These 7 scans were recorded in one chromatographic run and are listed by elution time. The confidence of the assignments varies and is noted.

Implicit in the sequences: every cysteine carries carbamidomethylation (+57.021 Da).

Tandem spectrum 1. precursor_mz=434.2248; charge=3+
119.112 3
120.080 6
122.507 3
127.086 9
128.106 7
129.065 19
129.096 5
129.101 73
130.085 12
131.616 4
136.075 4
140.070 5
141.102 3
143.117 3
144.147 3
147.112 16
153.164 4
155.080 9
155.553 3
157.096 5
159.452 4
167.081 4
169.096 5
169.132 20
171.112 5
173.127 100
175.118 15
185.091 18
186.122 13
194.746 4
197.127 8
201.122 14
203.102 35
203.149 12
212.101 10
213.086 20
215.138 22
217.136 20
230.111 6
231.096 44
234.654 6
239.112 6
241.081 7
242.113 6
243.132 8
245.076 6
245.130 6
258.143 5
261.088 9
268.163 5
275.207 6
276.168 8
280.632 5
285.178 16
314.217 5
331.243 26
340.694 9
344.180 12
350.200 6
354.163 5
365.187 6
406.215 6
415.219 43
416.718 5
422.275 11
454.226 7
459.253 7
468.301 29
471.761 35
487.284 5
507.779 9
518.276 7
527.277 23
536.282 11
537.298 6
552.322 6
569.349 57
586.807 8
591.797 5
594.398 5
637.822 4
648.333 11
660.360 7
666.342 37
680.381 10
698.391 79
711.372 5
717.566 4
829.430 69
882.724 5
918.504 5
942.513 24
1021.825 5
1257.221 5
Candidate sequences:
1. GATELMETHKR(+28.03) - 45%
2. GATELMETHK(+28.03)R - 40%
Localization is not certain.
Organism: Flavobacterium johnsoniae
Fragment annotation for the first candidate: 698.391: y5, 829.430: y6, 569.349: y4, 231.096: internal TE, 415.219: y6 2+, 203.102: internal TE-CO, 471.761: y7 2+, 468.301: y3, 331.243: y2, 942.513: y7, 527.277: y8-H2O 2+, 215.138: internal EL-CO, 217.136: internal LM-CO, 213.086: internal TE-H2O, 129.065: b2, 285.178: y4 2+, 186.122: y1-NH3, 203.149: y1, 344.180: internal TEL, 536.282: y8 2+, 212.101: b3-H2O, 680.381: y5-H2O, 261.088: internal ME, 340.694: y5-H2O 2+, 243.132: internal EL, 586.807: y9 2+, 454.226: b5-H2O, 234.654: y3 2+, 406.215: y6-H2O 2+, 239.112: internal TH, 245.130: internal LM, 230.111: b3, 552.322: y4-NH3, 314.217: y2-NH3

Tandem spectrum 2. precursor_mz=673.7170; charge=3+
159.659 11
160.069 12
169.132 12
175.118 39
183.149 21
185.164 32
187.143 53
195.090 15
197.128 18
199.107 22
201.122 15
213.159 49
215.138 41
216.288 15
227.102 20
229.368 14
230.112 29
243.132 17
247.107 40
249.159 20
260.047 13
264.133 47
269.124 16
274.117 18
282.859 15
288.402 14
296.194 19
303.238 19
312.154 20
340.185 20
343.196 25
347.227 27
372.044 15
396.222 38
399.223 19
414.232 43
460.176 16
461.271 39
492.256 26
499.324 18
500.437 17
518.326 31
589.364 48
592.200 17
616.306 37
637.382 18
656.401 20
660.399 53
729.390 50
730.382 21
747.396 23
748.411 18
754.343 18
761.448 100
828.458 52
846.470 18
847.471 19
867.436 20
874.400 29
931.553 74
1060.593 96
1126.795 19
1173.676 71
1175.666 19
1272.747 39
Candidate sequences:
1. QYLTQIVIEGITAAGGTK(+28.03)K - 75%
2. QYLTQIVIEGITAAGGTKK(+28.03) - 10%
Localization is not certain.
Organism: Flavobacterium johnsoniae
Fragment annotation for the first candidate: 761.448: y8, 1060.593: y11, 931.553: y10, 1173.676: y12, 660.399: y7, 187.143: internal LT-CO, 828.458: b7-H2O, 729.390: b6-H2O, 213.159: internal IV, 589.364: y6, 264.133: a2, 215.138: internal LT, 1272.747: y13, 616.306: b5-H2O, 185.164: internal IV-CO, 518.326: y5, 230.112: internal TQ, 343.196: internal LTQ, 747.396: b6, 730.382: b6-NH3, 303.238: y2, 847.471: b7 isotope, 399.223: internal VIEG, 846.470: b7, 197.128: internal LT-H2O, 274.117: b2-H2O, 243.132: internal IE

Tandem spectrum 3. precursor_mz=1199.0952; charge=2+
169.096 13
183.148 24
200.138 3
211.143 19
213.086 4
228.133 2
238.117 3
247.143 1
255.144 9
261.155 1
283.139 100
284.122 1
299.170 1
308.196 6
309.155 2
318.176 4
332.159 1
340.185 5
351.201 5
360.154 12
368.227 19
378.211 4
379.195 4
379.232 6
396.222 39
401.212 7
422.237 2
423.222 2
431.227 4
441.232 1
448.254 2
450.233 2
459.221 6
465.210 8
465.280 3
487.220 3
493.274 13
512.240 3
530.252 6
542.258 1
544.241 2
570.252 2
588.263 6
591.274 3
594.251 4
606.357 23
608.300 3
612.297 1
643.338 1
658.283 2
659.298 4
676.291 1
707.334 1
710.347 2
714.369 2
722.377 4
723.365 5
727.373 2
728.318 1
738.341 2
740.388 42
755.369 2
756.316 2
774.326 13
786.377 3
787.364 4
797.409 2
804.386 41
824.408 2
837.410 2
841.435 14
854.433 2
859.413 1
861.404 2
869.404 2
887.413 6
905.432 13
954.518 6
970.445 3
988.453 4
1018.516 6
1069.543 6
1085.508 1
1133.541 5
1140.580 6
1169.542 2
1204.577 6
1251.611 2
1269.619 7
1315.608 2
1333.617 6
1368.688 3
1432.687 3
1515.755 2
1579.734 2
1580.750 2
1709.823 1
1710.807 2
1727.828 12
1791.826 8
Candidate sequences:
1. (+26.02)-ALPANLPDFVEADITPLEM(+15.99)GNK - 90%
Theoretical neutral mass: 2396.1934 Da | Mass error: -7.3 ppm | Organism: Flavobacterium johnsoniae
Fragment annotation: 283.139: internal PAN, 740.388: y7-CH4SO, 804.386: y7, 396.222: internal LPAN, 183.148: a2, 606.357: b6, 211.143: b2, 841.435: y8-CH4SO, 905.432: y8, 493.274: b5, 1727.828: y16-CH4SO, 360.154: internal PDF, 465.210: y4, 1791.826: y16, 401.212: y4-CH4SO, 1269.619: y12-CH4SO, 530.252: y5-CH4SO, 379.232: b4, 459.221: internal PDFV, 588.263: internal PDFVE, 1069.543: y10-CH4SO, 308.196: b3, 1333.617: y12, 954.518: y9-CH4SO, 1140.580: y11-CH4SO, 1018.516: y9, 1204.577: y11, 1133.541: y10, 340.185: internal PLE, 594.251: y5, 787.364: y7-NH3, 318.176: y3, 659.298: internal PDFVEA, 465.280: a5, 1368.688: y13-CH4SO, 786.377: y7-H2O, 487.220: internal PLEM(+15.99), 608.300: internal PANLPD, 1432.687: y13, 658.283: internal PLEM(+15.99)GN, 1515.755: y14-CH4SO, 544.241: internal PLEM(+15.99)G, 1315.608: y12-H2O, 707.334: y6, 261.155: y2, 441.232: internal TPLE, 299.170: internal ANL, 643.338: y6-CH4SO, 1085.508: y20-NH3 2+

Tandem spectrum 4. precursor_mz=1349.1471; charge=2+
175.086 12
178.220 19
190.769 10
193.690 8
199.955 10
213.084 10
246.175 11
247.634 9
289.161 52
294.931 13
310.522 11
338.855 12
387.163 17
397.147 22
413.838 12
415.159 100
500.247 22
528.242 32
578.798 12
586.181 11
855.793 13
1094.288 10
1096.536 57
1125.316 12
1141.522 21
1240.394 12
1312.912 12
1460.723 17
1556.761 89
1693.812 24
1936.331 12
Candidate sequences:
1. (+42.01)-EGWIFTLDHPSYIPFLTYADNR - 35%
2. other - 65%
Fragment annotation: 415.159: b3, 1556.761: y13, 1096.536: y9, 289.161: y2, 528.242: b4, 1693.812: y14, 500.247: a4, 397.147: b3-H2O, 1141.522: b9, 387.163: a3

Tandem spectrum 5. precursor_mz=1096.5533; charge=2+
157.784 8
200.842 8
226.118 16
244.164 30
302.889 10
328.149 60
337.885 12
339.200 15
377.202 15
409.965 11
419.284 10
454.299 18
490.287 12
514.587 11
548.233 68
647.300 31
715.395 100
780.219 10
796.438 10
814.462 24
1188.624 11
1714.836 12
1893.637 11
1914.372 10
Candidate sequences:
1. (+42.01)-VADYGVVGDAFEIVPQLTEK - 40%
2. other - 60%
Fragment annotation: 715.395: y6, 548.233: b5, 328.149: b3, 647.300: b6, 814.462: y7, 226.118: internal PQ, 377.202: y3, 339.200: internal PQL, 490.287: y4

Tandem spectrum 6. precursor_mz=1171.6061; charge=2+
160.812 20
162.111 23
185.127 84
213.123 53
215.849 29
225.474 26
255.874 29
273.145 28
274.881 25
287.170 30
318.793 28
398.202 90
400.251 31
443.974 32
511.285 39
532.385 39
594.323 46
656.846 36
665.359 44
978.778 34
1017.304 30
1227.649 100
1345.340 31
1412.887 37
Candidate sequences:
1. (+26.02)-SVGQITAFDVAPAVVMFLGEHK - 40%
2. other - 60%
Fragment annotation: 1227.649: y11, 398.202: b4, 185.127: a2, 213.123: b2, 594.323: b6-H2O, 665.359: b7-H2O, 511.285: b5

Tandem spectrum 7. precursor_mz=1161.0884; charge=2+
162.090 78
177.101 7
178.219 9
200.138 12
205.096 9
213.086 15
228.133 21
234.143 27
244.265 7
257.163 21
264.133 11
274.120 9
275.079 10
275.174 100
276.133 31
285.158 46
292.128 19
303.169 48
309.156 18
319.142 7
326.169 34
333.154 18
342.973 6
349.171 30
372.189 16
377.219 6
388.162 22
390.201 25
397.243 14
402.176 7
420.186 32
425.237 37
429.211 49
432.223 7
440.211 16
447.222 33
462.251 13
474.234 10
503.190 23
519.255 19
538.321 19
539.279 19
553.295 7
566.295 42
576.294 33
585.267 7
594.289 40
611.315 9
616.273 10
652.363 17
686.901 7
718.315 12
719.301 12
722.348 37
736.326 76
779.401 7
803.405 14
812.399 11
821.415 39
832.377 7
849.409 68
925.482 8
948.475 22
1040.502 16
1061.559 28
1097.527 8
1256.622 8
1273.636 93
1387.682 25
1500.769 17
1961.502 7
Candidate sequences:
1. (+42.01)-FISGFQVLNPDLVICNLDSK - 90%
Formula: C105H165N25O32S | Theoretical neutral mass: 2320.1773 Da | Mass error: -6.5 ppm | Organism: Flavobacterium johnsoniae
Fragment annotation: 275.174: a2, 1273.636: y11, 162.090: a1, 736.326: y6, 849.409: y7, 429.211: b4-H2O, 303.169: b2, 285.158: b2-H2O, 566.295: a5, 594.289: b5, 821.415: b7, 425.237: internal PDLV, 722.348: b6, 326.169: internal PDL, 576.294: y5, 447.222: b4, 420.186: internal SGFQ, 276.133: internal FQ, 349.171: y3, 1061.559: y9, 234.143: y2, 390.201: b3, 1387.682: y12, 503.190: internal CNLD, 388.162: internal ICN, 948.475: y8, 228.133: internal QV, 538.321: internal PDLVI, 292.128: internal SGF, 333.154: internal GFQ, 1500.769: y13, 440.211: internal LNPD, 372.189: b3-H2O, 213.086: internal PD, 803.405: b7-H2O, 462.251: y4, 718.315: y6-H2O, 719.301: y6-NH3, 200.138: internal QV-CO, 275.079: internal CN, 274.120: internal IC, 205.096: internal GF, 1256.622: y11-NH3, 832.377: y7-NH3, 432.223: internal GFQV, 177.101: internal GF-CO

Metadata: Organism of origin: Flavobacterium johnsoniae UW101. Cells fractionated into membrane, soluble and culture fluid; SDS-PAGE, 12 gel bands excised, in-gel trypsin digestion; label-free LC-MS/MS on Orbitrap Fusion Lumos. Sample conditions: strain: UW101; material: soluble fraction; extract: SDS-PAGE gel bands, trypsin digest. Enzymatic digestion was performed using trypsin. These spectra were measured on Orbitrap Fusion Lumos.